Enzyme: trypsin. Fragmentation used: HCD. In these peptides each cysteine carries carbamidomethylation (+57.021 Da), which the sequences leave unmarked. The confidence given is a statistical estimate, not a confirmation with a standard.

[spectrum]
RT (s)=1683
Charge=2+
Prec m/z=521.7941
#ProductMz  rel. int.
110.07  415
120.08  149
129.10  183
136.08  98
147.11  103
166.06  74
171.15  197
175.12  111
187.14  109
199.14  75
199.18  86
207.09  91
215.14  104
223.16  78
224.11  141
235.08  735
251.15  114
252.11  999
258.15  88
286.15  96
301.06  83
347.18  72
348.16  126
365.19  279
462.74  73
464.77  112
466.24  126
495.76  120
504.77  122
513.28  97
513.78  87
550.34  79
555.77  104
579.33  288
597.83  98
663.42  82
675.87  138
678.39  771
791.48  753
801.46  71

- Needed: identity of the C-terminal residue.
  Q, that is, glutamine.

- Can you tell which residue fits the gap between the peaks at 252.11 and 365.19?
  The distance between the peaks is 113.08, which fits the residue mass of leucine or isoleucine (L/I), 113.08.

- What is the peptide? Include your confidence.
  - NHLVLYRQ (prob. 99%)

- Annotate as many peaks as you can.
  m/z 466.24: y3
m/z 579.33: y4
m/z 678.39: y5
m/z 791.48: y6
m/z 464.77: y7^2+
m/z 252.11: b2
m/z 365.19: b3
m/z 286.15: y2-17
m/z 235.08: b2-17
m/z 347.18: b3-18
m/z 348.16: b3-17
m/z 224.11: a2
m/z 513.28: prec-17^2+
m/z 223.16: int. HL-28
m/z 251.15: int. HL
m/z 110.07: immonium H
m/z 136.08: immonium Y